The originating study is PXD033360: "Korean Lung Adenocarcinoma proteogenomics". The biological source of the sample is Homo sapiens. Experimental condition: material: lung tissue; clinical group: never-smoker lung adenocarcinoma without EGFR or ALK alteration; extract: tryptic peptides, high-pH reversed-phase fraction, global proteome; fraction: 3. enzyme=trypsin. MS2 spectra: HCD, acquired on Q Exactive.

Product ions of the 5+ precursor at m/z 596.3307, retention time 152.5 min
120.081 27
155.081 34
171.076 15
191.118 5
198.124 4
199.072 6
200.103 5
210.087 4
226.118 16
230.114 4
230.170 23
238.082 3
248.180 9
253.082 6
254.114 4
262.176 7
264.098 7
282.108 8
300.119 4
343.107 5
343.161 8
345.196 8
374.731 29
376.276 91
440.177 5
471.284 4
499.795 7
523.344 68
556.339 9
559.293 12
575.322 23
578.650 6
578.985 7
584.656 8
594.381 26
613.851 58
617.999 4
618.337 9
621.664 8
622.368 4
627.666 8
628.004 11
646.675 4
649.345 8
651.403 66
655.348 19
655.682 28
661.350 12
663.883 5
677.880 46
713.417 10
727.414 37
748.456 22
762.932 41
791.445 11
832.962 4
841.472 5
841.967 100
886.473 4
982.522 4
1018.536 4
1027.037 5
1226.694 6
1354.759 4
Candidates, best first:
* (+229.16)-DVDRIIGLDQVAGM(+15.99)SETALPGAFK(+229.16) (confidence 90%)
Modified residues: a TMT 6/10/11-plex tag on the N-terminus, oxidation on M14 and a TMT 6/10/11-plex tag on K24 | Chemical formula: C125[13C]8H219N31[15N]2O41S | Precursor mass error: +5.9 ppm | Intensity explained: 63% | Backbone bonds with an ion: 15 of 23 | From protein: Myosin-9 (MYH9, P35579) | Residues: 614-637 | Organism: Homo sapiens
Annotated peaks: 120.081 = immonium F; 155.081 = internal PG; 226.118 = internal PGA; 230.170 = tag ion; 262.176 = y2^2; 343.161 = internal DQV; 345.196 = b1; 374.731 = y5^2; 376.276 = y1; 471.284 = b6^2; 499.795 = b7^2; 523.344 = y2; 556.339 = b8^2; 559.293 = b3; 594.381 = y3; 613.851 = b9^2; 651.403 = y4; 677.880 = b10^2; 727.414 = b11^2; 748.456 = y5; 762.932 = b12^2; 791.445 = b13^2; 1226.694 = b9; 1354.759 = b10